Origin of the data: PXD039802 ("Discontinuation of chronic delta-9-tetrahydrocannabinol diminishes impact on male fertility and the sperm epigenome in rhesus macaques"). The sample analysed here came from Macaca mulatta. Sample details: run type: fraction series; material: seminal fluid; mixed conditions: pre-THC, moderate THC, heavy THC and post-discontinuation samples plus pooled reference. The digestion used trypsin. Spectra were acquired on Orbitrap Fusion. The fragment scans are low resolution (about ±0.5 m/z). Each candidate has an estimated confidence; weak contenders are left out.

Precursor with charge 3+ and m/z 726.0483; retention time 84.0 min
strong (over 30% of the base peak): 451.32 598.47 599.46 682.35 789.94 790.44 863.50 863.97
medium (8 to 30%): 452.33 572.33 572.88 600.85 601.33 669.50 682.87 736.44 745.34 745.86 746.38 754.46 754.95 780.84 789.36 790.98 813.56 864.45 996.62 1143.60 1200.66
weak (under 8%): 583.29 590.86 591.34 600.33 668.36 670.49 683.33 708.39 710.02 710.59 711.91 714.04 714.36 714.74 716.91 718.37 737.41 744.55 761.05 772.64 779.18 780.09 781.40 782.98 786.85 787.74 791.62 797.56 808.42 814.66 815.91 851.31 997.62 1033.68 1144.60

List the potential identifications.
[TMTpro]-SSQEPYFGYSGAFK[TMTpro] [0.99]

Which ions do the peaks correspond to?
- y1 or a2, 451.32
- b7++, 572.33
- y8++, 590.86
- y2, 598.47
- y2 isotope, 599.46
- b8++, 600.85
- y3, 669.50
- y3 isotope, 670.49
- b9++, 682.35
- b10-H2O++, 716.91
- b4, 736.44
- b4 isotope, 737.41
- b11-H2O++, 745.34
- b11++, 754.46
- b12-H2O++, 780.84
- b12++, 789.94
- y5, 813.56
- y5 isotope, 814.66
- b13++, 863.50
- b6, 996.62
- b6 isotope, 997.62
- y7, 1033.68
- b7, 1143.60
- b7 isotope, 1144.60
- b8, 1200.66

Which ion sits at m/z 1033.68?
Identity of m/z 1033.68: y7 - the last 7 residues (GYSGAFK), charge 1+.

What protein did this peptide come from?
Lactotransferrin (LTF, F7BYZ5), residues 203 to 216; it is shared, with other genes numbering 1.